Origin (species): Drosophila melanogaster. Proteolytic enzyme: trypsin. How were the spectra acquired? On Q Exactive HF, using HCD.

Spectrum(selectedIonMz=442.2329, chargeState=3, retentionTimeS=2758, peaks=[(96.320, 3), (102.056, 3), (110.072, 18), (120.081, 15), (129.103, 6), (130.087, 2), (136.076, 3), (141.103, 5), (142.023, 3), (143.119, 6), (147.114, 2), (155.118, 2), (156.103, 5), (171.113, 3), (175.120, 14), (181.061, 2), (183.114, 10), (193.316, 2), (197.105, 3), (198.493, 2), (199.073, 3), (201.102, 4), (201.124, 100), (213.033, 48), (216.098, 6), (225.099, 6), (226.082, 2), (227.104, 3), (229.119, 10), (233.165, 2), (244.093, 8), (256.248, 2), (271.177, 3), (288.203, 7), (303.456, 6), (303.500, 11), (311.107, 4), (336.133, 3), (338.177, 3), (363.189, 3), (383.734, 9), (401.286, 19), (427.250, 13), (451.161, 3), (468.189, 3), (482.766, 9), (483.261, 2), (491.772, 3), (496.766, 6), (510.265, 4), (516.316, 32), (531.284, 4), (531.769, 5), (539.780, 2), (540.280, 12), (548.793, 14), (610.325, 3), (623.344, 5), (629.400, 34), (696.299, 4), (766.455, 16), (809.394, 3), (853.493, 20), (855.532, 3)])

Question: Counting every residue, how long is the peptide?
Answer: A total of 11 residues.

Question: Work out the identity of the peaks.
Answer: y1 175.120, y2 288.203, y3 401.286, y4 516.316, y5 629.400, y6 766.455, y6(2+) 383.734, y7 853.493, y7(2+) 427.250, y8(2+) 491.772, y9(2+) 548.793, b2 229.119, b6 696.299, y2-NH3 271.177, y8-H2O(2+) 482.766, y8-NH3(2+) 483.261, y9-NH3(2+) 540.280, a2 201.124, internal SH-CO 197.105, internal NE-CO 216.098, internal SH 225.099, internal NE-H2O 226.082, internal NE 244.093, internal NESH 468.189, Imm-E 102.056, Imm-H 110.072

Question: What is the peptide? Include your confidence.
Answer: DLNESHLDLLR (confidence 99%)